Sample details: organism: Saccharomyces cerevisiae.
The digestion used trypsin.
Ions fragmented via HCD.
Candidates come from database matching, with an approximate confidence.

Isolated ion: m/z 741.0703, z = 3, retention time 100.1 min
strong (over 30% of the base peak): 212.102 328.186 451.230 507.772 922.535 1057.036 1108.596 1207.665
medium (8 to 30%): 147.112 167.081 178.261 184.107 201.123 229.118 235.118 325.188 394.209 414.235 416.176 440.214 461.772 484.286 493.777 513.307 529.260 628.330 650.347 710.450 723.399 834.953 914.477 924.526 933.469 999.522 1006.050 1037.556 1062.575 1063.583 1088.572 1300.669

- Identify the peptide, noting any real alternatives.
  {"PNIDLPHNLVADPDLLHSIK": "99%"}

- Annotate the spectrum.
  m/z 147.112: y1
m/z 184.107: a2
m/z 201.123: internal SI
m/z 212.102: b2
m/z 229.118: internal ID
m/z 235.118: internal PH
m/z 325.188: b3
m/z 394.209: b7^2
m/z 440.214: b4
m/z 451.230: b8^2
m/z 461.772: y8^2
m/z 484.286: y4
m/z 507.772: b9^2
m/z 650.347: b6
m/z 710.450: y6
m/z 834.953: y15^2
m/z 922.535: y8
m/z 1037.556: y9
m/z 1062.575: y19^2
m/z 1108.596: y10
m/z 1207.665: y11

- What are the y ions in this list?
  y1, y4, y6, y8, y9, y10, y11, y15 and y19.

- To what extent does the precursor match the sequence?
  From the calculated m/z, 741.0707, an error of -0.5 ppm follows.